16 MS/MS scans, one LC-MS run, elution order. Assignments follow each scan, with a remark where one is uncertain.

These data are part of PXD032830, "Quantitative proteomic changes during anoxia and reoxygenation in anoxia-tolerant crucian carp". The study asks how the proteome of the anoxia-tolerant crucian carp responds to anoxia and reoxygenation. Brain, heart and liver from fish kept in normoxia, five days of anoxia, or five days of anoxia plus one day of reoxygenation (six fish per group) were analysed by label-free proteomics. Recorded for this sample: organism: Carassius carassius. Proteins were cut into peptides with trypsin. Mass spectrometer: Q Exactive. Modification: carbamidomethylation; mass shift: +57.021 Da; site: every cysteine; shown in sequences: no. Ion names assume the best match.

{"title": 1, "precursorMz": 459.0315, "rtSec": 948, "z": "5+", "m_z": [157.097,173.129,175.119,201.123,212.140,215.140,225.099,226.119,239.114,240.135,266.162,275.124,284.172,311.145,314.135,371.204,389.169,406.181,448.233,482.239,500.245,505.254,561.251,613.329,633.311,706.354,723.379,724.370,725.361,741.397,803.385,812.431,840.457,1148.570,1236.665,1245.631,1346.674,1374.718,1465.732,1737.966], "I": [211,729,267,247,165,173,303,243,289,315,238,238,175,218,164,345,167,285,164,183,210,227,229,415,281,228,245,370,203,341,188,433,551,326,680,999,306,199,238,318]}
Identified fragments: 284.172: y2 | 371.204: y3 | 500.245: y4 | 613.329: y5 | 840.457: y7 | 1148.570: y11 | 1245.631: y12 | 1346.674: y13 | 157.097: b2 | 266.162: y2-H2O | 482.239: y4-H2O | 723.379: y6-H2O | 1465.732: y14-H2O | 226.119: b3-H2O | 173.129: internal SL-CO | 201.123: internal SL | 225.099: internal SH | 239.114: internal HT | 275.124: internal HH | 406.181: internal PGGGH | 505.254: internal PGGGHV
Plausible peptides:
#1 VGSLENAHHTPGGGHVQIESHK (0.90)
Mods: none
Theoretical neutral mass: 2290.1203 Da

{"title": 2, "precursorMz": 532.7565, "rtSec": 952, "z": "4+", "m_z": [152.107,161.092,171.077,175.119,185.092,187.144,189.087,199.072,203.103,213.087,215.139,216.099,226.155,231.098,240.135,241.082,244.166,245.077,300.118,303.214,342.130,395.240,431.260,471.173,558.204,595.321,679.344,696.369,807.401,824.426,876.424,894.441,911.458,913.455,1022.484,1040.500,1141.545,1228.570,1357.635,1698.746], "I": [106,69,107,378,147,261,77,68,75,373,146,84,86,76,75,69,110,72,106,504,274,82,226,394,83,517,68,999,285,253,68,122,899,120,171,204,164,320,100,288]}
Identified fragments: 175.119: y1 | 303.214: y2 | 595.321: y4 | 696.369: y5 | 824.426: y6 | 911.458: y7 | 1040.500: y8 | 1141.545: y9 | 1228.570: y10 | 1357.635: y11 | 1698.746: y14 | 215.139: b2 | 679.344: y5-NH3 | 807.401: y6-NH3 | 1022.484: y8-H2O | 187.144: a2 | 161.092: internal TS-CO | 171.077: internal TS-H2O | 185.092: internal PD-CO | 189.087: internal TS | 203.103: internal TE-CO | 213.087: internal PD | 216.099: internal SQ | 226.155: internal KP | 231.098: internal TE | 245.077: internal DE | 342.130: internal PDE | 471.173: internal PDEE | 558.204: internal PDEES
Plausible peptides:
#1 LTSKPDEESTESQTYEKR (0.99)
Mods: none
Theoretical neutral mass: 2126.9968 Da

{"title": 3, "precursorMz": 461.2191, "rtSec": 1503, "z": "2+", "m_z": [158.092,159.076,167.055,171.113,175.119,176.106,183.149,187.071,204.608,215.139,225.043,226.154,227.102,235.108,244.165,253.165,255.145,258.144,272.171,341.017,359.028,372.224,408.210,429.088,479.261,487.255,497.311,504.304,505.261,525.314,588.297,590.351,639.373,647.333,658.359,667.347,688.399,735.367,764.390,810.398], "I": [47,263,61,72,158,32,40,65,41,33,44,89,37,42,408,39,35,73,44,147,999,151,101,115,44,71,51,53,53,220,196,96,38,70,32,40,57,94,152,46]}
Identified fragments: 244.165: y2 | 372.224: y4 | 487.255: y5 | 588.297: y6 | 735.367: y7 | 187.071: b2 | 226.154: y2-H2O | 159.076: a2
Plausible peptides:
#1 DAFTDGAPK (0.99)
Mods: none
Theoretical neutral mass: 920.4240 Da

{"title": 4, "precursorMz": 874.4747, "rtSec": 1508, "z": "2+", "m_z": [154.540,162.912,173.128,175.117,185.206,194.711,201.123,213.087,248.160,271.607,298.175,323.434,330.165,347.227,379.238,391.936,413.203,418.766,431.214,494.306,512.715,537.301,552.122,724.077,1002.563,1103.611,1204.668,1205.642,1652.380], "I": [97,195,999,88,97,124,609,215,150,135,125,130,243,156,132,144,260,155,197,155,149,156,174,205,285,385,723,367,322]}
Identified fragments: 248.160: y2 | 347.227: y3 | 1002.563: y10 | 1103.611: y11 | 1204.668: y12 | 201.123: b2 | 330.165: b3 | 431.214: b4 | 413.203: b4-H2O | 173.128: a2
Plausible peptides:
#1 TVETITTGEGGVKQVTK (0.99)
Mods: none
Theoretical neutral mass: 1746.9363 Da

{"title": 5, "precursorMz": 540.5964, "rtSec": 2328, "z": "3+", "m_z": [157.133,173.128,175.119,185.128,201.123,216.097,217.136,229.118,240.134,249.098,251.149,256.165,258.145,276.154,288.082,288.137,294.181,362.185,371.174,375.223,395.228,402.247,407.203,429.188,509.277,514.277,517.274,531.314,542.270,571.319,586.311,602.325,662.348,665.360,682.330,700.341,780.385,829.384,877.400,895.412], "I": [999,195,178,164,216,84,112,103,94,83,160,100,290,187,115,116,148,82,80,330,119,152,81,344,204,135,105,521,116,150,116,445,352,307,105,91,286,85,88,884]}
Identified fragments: 276.154: y2 | 375.223: y3 | 531.314: y5 | 662.348: y6 | 429.188: b3 | 542.270: b4 | 700.341: b6 | 829.384: b7 | 258.145: y2-H2O | 682.330: b6-H2O | 514.277: a4 | 256.165: internal GVV | 288.137: internal MGV
Plausible peptides:
#1 YQHLSAEEMGVVEK (0.99)
Mods: none
Theoretical neutral mass: 1618.7661 Da

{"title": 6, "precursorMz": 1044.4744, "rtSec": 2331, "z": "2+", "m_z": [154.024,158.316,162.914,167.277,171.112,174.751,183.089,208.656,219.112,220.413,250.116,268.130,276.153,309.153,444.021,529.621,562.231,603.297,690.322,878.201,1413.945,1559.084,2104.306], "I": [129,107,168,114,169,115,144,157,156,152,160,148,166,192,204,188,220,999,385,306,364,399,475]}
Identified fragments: 276.153: y2 | 603.297: y5 | 690.322: y6 | 219.112: b2
Plausible peptides:
#1 FASPTQSGPTSSSYSPTEEK (0.60)
#2 something else (0.40)

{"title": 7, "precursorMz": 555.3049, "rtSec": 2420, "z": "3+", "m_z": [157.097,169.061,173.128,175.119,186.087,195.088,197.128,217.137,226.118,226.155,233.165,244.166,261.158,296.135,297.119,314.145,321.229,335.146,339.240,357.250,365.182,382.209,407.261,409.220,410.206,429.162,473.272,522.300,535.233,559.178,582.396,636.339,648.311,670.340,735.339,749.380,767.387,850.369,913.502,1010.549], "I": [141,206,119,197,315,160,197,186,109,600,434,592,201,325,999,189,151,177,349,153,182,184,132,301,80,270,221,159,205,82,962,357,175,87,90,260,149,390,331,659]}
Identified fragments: 244.166: y2 | 357.250: y3 | 582.396: y5 | 913.502: y8 | 1010.549: y9 | 186.087: b2 | 314.145: b3 | 226.155: y2-H2O | 339.240: y3-H2O | 169.061: b2-NH3 | 296.135: b3-H2O | 297.119: b3-NH3 | 409.220: b4-H2O | 410.206: b4-NH3 | 522.300: b5-H2O | 636.339: b6-H2O | 429.162: internal PSED
Plausible peptides:
#1 QGQIINPSEDPKLPK (0.70)
#2 QGQIINPSEDPKIPK (0.25)
These differ only by I and L, which have the same mass.

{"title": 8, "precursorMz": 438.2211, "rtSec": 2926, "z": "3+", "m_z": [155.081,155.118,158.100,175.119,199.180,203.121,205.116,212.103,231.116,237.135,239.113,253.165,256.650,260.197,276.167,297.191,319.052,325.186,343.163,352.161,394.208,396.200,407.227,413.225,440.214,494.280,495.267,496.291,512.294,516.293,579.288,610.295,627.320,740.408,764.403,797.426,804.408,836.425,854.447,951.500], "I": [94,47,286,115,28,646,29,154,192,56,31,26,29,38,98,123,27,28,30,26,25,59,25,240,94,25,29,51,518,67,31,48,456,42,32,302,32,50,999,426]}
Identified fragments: 175.119: y1 | 276.167: y2 | 413.225: y3 | 512.294: y4 | 256.650: y4^2+ | 627.320: y5 | 740.408: y6 | 797.426: y7 | 854.447: y8 | 951.500: y9 | 231.116: b2 | 396.200: y3-NH3 | 494.280: y4-H2O | 495.267: y4-NH3 | 610.295: y5-NH3 | 203.121: a2 | 155.081: internal PG | 212.103: internal PGG | 237.135: internal VH | 239.113: internal HT | 325.186: internal PGGI | 343.163: internal GGID | 352.161: internal DVH | 440.214: internal PGGID
Plausible peptides:
#1 MVMPGGIDVHTR (0.99)
Mods: none
Theoretical neutral mass: 1311.6428 Da

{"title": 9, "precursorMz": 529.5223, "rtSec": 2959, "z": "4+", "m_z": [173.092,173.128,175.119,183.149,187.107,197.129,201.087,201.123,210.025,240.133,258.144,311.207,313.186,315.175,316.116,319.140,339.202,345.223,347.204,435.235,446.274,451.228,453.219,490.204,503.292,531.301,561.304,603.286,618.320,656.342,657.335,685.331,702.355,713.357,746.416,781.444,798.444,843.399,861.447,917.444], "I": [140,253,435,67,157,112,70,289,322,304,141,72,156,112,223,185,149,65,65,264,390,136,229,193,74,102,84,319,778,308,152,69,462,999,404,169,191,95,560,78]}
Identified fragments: 175.119: y1 | 347.204: y3 | 446.274: y4 | 561.304: y5 | 618.320: y6 | 746.416: y7 | 861.447: y8 | 656.342: b6 | 713.357: b7 | 685.331: b13^2+ | 173.092: internal TA | 173.128: internal LS-CO | 201.087: internal AE | 201.123: internal LS | 316.116: internal AED
Plausible peptides:
#1 SRPLSDGLAEDIDKGDVTAR (0.90)
Mods: none
Theoretical neutral mass: 2114.0604 Da

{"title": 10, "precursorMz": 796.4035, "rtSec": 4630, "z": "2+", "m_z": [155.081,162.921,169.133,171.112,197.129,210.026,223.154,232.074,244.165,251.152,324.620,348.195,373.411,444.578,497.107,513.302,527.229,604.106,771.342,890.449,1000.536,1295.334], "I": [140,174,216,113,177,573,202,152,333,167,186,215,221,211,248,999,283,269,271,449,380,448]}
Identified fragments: 244.165: y2 | 513.302: y5 | 890.449: y8 | 171.112: b2
Plausible peptides:
#1 GIYDGPVYDVPATPK (0.90)
Mods: none
Theoretical neutral mass: 1590.7930 Da

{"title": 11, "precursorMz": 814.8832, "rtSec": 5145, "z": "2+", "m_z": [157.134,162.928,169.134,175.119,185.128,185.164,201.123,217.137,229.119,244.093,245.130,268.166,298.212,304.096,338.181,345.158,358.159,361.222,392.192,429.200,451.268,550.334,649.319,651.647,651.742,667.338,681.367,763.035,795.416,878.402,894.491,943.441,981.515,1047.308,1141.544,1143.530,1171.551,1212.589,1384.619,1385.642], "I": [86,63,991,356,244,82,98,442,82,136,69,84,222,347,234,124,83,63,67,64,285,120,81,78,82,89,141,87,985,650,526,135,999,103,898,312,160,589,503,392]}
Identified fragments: 175.119: y1 | 338.181: y2 | 451.268: y3 | 550.334: y4 | 681.367: y5 | 795.416: y6 | 894.491: y7 | 981.515: y8 | 1141.544: y9 | 1212.589: y10 | 1384.619: y12 | 245.130: b2 | 217.137: a2 | 244.093: internal GDA | 304.096: internal MGD | 345.158: internal VNM
Plausible peptides:
#1 LMGDACSVNMVIYR (0.99)
Mods: only the fixed ones
Theoretical neutral mass: 1627.7521 Da

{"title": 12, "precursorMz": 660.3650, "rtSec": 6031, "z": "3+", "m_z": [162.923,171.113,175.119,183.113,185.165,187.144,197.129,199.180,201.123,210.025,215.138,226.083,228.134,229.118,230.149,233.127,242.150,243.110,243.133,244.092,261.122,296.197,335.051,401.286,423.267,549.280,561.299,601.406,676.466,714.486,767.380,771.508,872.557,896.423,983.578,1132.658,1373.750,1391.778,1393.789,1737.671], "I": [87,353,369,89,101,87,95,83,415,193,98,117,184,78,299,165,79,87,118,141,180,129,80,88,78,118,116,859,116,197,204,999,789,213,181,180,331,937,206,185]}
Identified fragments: 175.119: y1 | 401.286: y3 | 601.406: y5 | 714.486: y6 | 771.508: y7 | 872.557: y8 | 1391.778: y12 | 171.113: b2 | 228.134: b3 | 983.578: y9-NH3 | 1373.750: y12-H2O | 183.113: internal IS-H2O | 201.123: internal IS | 230.149: internal TK | 233.127: internal PY-CO | 261.122: internal PY
Plausible peptides:
#1 AVGMTKPYMQTGISILLR (0.99)
Mods: none
Theoretical neutral mass: 1978.0744 Da

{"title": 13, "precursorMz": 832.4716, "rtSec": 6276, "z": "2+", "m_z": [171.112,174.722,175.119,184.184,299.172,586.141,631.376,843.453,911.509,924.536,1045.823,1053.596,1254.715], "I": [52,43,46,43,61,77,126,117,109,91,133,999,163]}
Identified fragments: 175.119: y1 | 631.376: y5 | 843.453: y7 | 1053.596: y9 | 171.112: b2 | 299.172: internal GLQ
Plausible peptides:
#1 LGLQAQPIPDELLTR (0.90)
Mods: none
Theoretical neutral mass: 1662.9305 Da

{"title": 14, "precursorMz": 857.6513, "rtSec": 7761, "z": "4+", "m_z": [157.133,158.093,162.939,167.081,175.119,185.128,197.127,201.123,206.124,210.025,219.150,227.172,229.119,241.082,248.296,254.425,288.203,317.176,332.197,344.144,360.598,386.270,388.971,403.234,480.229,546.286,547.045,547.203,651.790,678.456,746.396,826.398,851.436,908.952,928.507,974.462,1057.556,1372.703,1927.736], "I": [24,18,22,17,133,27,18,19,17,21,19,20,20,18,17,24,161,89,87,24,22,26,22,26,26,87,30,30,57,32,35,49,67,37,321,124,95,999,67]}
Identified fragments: 175.119: y1 | 288.203: y2 | 546.286: y4 | 746.396: y6 | 1372.703: y11 | 851.436: y14^2+ | 908.952: y15^2+ | 158.093: y1-NH3 | 197.127: internal PV | 201.123: internal SL | 229.119: internal DL
Plausible peptides:
#1 KASAFNSWFENAEEDLTDPVRCNSLEEIR (0.90)
Mods: only the fixed ones
Theoretical neutral mass: 3426.5786 Da

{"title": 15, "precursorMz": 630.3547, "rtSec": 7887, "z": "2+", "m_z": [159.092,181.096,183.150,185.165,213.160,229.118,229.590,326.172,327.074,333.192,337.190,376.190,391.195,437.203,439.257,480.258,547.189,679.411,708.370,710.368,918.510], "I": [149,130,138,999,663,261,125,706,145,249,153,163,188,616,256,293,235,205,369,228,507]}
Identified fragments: 333.192: y2 | 480.258: y3 | 708.370: y5 | 918.510: y7 | 213.160: b2 | 439.257: b4 | 185.165: a2 | 229.118: internal VE | 326.172: internal VEP | 376.190: internal DLF | 159.092: imm W
Plausible peptides:
#1 IVEPIDLFWK (0.99)
Mods: none
Theoretical neutral mass: 1258.6962 Da

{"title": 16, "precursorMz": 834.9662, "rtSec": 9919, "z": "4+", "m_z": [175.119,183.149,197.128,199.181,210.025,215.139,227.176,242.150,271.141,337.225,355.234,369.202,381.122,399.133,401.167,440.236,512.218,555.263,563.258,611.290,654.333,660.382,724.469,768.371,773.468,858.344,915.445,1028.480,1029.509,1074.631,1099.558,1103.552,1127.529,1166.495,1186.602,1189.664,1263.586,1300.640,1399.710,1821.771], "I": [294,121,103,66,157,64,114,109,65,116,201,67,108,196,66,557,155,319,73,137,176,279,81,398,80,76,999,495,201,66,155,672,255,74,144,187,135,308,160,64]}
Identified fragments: 175.119: y1 | 369.202: y3 | 440.236: y4 | 555.263: y5 | 654.333: y6 | 768.371: y7 | 915.445: y8 | 1099.558: y10 | 1186.602: y11 | 1300.640: y12 | 1399.710: y13 | 242.150: b2 | 355.234: b3 | 337.225: b3-H2O | 271.141: internal GGGV
Plausible peptides:
#1 [Acetyl]-AKLFESIGKLGLALAIGGGVVNSALFNVDAGHR (0.90)
Mods: acetylation on the N-terminus
Theoretical neutral mass: 3335.8354 Da